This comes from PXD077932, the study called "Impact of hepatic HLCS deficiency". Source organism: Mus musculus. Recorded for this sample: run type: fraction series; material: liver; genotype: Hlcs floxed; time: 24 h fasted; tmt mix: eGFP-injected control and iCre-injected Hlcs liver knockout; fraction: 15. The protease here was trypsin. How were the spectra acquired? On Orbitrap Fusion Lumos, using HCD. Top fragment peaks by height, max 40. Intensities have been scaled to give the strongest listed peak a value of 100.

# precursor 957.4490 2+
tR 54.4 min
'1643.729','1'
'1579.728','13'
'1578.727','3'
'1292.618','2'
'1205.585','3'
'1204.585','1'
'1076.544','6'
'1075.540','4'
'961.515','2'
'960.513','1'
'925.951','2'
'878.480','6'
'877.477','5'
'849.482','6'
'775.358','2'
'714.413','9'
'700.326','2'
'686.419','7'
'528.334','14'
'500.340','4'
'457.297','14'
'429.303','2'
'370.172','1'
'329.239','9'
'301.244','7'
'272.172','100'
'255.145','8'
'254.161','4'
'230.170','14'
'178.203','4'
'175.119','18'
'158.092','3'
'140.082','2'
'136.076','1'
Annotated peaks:
136.076: Y immonium
158.092: y1-NH3
175.119: y1
230.170: whole tag
254.161: y2-H2O
255.145: y2-NH3
272.172: y2
301.244: a1
329.239: b1
370.172: y3-NH3
429.303: a2
457.297: b2
500.340: a3
528.334: b3
686.419: a4
714.413: b4
775.358: y7
849.482: a5
877.477: b5
878.480: b5 isotope
960.513: b6-CH4SO
1075.540: b7-CH4SO
1204.585: b8-CH4SO
1578.727: b12-CH4SO
Top candidate: [TMT6plex]-VQAWYM[Oxidation]DESTADPR
Probability correct: 0.99
Also possible: nothing close
Modifications: a TMT 6/10/11-plex tag on the N-terminus and oxidation on M6 | Monoisotopic mass: 1912.8828 Da | Matched intensity: 87% | Bond coverage: 8 of 13 | Taxon: Mus musculus | Order not fixed by the main ion series: M6-D7, E8-D12